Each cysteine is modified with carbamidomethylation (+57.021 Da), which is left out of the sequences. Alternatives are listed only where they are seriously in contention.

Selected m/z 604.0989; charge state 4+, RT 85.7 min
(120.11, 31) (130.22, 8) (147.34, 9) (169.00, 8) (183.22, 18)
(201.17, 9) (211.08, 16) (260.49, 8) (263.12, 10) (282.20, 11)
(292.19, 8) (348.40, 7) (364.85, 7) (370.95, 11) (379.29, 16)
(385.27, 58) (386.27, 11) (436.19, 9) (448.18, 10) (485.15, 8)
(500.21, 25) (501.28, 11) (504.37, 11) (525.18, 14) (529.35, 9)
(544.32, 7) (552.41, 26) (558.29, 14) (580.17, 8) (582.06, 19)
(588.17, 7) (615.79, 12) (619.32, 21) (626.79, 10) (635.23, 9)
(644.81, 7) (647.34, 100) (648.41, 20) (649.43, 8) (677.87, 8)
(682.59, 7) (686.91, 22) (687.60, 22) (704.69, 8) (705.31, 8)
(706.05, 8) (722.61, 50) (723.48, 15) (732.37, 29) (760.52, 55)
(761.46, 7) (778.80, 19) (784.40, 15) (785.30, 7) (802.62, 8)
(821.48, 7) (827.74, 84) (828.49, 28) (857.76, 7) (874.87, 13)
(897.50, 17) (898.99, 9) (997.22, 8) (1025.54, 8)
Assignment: RLETFIPLAPLHQLGNLDPIR
Posterior probability: 99%
Modified residues: none; Elemental formula: C111H181N31O29; Theoretical neutral mass: 2412.3641 Da; Precursor mass error: +1.0 ppm; Share of listed intensity explained: 53%; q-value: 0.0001; From protein: Acetate kinase (ackA, A0AAX3WJ28); Position in protein: 114-134
Marked peaks: 120.11 [F immonium]; 385.27 [y3]; 386.27 [y3+i]; 500.21 [y4 or b4]; 582.06 [y10^2]; 619.32 [a5]; 647.34 [b5]; 648.41 [b5+i]; 677.87 [y12-H2O^2]; 686.91 [y12^2]; 722.61 [y13^2]; 760.52 [b6]; 761.46 [b6+i]; 778.80 [y14^2]; 784.40 [y7]; 785.30 [y7+i]; 827.74 [y15^2]; 897.50 [y8]; 1025.54 [y9]

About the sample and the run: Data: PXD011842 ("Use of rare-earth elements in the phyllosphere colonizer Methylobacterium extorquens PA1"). This one is from Methylorubrum extorquens PA1. Protein cleavage by trypsin. Instrument: Orbitrap Fusion; fragmentation: HCD. MS2 resolution: low (0.5 m/z tolerance).